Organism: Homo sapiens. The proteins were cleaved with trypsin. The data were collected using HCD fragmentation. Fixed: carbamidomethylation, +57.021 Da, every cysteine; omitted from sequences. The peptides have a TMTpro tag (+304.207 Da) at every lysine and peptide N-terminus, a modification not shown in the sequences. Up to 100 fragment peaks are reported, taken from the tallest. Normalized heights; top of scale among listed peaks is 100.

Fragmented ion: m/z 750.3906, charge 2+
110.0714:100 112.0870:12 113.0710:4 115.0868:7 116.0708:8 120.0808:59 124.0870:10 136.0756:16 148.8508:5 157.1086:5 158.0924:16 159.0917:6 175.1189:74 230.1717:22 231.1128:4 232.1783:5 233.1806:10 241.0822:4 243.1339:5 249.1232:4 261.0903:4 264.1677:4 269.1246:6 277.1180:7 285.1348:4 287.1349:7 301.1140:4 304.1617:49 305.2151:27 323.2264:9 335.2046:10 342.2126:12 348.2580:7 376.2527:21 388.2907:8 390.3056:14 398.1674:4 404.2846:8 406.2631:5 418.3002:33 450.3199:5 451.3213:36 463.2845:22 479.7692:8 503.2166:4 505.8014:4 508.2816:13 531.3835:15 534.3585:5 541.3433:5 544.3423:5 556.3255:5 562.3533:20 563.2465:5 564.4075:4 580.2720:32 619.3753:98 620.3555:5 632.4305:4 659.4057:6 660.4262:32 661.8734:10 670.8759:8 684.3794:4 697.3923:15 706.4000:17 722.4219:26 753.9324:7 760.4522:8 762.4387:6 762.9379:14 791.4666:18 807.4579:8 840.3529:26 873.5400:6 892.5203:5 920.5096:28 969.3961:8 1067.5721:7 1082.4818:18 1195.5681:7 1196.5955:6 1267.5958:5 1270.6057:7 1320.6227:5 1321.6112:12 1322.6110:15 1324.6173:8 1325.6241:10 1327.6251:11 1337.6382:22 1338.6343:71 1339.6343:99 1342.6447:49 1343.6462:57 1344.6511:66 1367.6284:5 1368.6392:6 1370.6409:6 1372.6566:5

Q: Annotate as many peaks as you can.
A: 112.09 is imm(R-NH3); 120.08 is imm(F); 157.11 is y1-H2O; 158.09 is y1-NH3; 175.12 is y1; 287.13 is y2-NH3; 304.16 is y2; 305.22 is whole tag; 390.31 is a1; 418.30 is b1; 503.22 is int(LEME); 531.38 is b2; 563.25 is y4-NH3; 580.27 is y4; 632.43 is a3; 660.43 is b3; 791.47 is b4; 840.35 is y6; 920.51 is b5; 969.40 is y7; 1067.57 is b6; 1082.48 is y8

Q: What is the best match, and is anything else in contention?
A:
  LLEMEFEER [high]

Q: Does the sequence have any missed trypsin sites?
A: It has none.